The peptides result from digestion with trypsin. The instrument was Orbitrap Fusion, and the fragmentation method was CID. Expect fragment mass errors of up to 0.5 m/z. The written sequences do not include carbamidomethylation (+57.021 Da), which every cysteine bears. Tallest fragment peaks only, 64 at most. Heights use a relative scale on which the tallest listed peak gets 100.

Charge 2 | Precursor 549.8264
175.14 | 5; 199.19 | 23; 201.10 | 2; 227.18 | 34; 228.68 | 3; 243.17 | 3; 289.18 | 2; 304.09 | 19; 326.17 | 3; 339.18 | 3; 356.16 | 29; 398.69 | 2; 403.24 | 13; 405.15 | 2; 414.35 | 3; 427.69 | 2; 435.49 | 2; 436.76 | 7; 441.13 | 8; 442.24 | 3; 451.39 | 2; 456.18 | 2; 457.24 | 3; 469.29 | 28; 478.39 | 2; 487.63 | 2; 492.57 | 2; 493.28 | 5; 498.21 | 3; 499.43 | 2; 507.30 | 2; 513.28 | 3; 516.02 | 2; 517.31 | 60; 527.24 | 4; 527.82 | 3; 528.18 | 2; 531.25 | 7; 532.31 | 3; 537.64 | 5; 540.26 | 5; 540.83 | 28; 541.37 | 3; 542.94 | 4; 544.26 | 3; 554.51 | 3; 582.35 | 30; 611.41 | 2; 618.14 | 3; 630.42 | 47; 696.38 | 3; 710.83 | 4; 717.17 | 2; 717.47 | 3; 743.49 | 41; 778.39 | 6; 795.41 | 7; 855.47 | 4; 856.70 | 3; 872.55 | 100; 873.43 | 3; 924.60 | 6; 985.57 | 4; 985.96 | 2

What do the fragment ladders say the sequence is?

Given a precursor m/z of 549.8264 and a charge of 2+, the neutral mass equals 1097.638 Da.

y ladder, read from the C-terminal end, beginning with water plus a proton (19.018):
y1 175.14: +156.12 = R
y2 304.09: +128.95 = E
y3 403.24: +99.15 = V
y4 517.31: +114.07 = N
y5 630.42: +113.11 = L/I
y6 743.49: +113.07 = L/I
y7 872.55: +129.06 = E
y8 985.57: +113.02 = L/I
What is left from the last y ion to MH+: 113.08 = L/I

From a start of one proton (1.007), the b ions read from the N-terminal end:
b2 227.18: +226.17 = tentatively E + P, or L/I + L/I, order unknown
b3 356.16: +128.98 = E
b4 469.29: +113.13 = L/I
b5 582.35: +113.06 = L/I
b6 696.38: +114.03 = N
b7 795.41: +99.03 = V
b8 924.60: +129.19 = E
Subtract the last b ion from the whole peptide (MH+, less water): 156.03 = R

matched_peptide = LLELLNVER; calculated_mass = 1097.644 Da. The steps do not tell L from I, so the letters chosen there are not shown by the ladders.

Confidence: secure
Fragment annotation: 175.14 y1, 199.19 a2, 227.18 b2, 304.09 y2, 356.16 b3, 403.24 y3, 436.76 y7++, 451.39 b4-H2O, 469.29 b4, 517.31 y4, 540.83 prec-H2O++, 582.35 b5, 630.42 y5, 696.38 b6, 743.49 y6, 778.39 b7-NH3, 795.41 b7, 855.47 y7-NH3, 872.55 y7, 873.43 y7 13C, 924.60 b8, 985.57 y8